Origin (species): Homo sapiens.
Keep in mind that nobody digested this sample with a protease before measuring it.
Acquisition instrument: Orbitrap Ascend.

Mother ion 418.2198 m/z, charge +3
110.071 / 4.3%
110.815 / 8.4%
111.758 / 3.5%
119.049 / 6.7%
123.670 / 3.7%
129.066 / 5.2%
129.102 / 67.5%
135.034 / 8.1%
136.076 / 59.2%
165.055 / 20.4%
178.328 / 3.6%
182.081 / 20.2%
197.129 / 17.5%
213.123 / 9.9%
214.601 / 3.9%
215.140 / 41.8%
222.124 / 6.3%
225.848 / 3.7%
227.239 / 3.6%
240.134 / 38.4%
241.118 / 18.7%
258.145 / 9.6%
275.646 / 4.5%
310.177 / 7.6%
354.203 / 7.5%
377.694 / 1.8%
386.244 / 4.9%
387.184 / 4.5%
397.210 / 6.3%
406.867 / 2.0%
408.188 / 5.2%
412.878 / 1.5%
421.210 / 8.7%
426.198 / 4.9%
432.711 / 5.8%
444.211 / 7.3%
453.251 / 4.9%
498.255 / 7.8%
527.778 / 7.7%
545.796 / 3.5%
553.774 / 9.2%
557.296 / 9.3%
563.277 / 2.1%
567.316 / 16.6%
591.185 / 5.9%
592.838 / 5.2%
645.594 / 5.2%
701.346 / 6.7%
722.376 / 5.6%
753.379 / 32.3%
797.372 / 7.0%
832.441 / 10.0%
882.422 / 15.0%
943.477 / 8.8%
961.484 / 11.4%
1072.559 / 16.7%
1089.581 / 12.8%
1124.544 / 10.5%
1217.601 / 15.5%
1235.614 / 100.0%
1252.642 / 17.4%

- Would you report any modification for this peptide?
  The answer is no.

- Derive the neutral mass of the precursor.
  Neutral mass = 3 × (m/z − 1.00728) = 1251.638 Da.

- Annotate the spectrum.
    136.08 Y immonium
  182.08 y1
  240.13 b2-18
  241.12 b2-17
  258.15 b2
  275.65 y4-17^2
  310.18 y2
  354.20 b3-17
  421.21 y3-18
  432.71 y7-18^2
  444.21 int(EGEK)
  498.26 y8^2
  527.78 b9-17^2
  553.77 y9-18^2
  557.30 b5
  567.32 y4
  753.38 y6
  882.42 y7
  943.48 b8
  1124.54 y9
  1252.64 p

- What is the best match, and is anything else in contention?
    KEIEGEKEKY - confident

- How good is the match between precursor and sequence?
  Referenced to the computed m/z of 418.2188, the error is +2.3 ppm.

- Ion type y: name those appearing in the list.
  y1, y2, y4, y6, y7, y8 and y9.

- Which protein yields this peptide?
  Ankyrin repeat domain-containing protein 12 (ANKRD12, Q6UB98), residues 667 to 676.